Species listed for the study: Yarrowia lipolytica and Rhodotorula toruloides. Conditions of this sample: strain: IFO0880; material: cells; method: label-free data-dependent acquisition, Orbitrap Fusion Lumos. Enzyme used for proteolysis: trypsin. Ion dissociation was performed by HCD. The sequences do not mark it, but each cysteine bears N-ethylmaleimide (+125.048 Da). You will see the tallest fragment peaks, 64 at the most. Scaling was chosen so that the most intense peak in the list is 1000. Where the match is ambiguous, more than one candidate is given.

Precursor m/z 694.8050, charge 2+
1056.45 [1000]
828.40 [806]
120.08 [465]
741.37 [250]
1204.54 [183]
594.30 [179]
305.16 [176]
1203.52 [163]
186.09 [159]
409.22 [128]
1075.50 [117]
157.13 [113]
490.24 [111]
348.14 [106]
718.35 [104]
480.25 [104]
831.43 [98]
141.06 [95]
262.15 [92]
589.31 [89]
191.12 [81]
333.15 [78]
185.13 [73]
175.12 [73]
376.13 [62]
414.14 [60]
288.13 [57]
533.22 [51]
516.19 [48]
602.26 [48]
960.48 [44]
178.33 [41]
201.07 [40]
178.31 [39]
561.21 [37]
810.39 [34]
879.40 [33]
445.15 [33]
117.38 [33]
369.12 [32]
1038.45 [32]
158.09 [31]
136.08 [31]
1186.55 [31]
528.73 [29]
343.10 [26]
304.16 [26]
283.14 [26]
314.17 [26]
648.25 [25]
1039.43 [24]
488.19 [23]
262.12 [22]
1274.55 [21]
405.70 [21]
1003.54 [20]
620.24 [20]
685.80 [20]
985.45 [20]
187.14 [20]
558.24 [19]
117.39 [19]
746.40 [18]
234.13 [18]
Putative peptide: GGAFCSFNAFSR (0.99)
Modifications: only the fixed ones
Molecular formula: C62H85N17O18S
Intensity explained: 69%
Cleavages seen: 10 of 11
Explained peaks: F immonium (120.08), a3 (158.09), y1 (175.12), b3 (186.09), y2 (262.15), a4 (305.16), b4 (333.15), FC-CO internal (348.14), FC internal (376.13), y7-H2O²⁺ (405.70), y3 (409.22), y4 (480.25), y8²⁺ (528.73), a5 (533.22), b5 (561.21), y5 (594.30), y9²⁺ (602.26), a6 (620.24), b6 (648.25), p-H2O²⁺ (685.80), y6 (741.37), y7-H2O (810.39), y7 (828.40), y8-H2O (1038.45), y8-NH3 (1039.43), y8 (1056.45), y9 (1203.52), y10 (1274.55)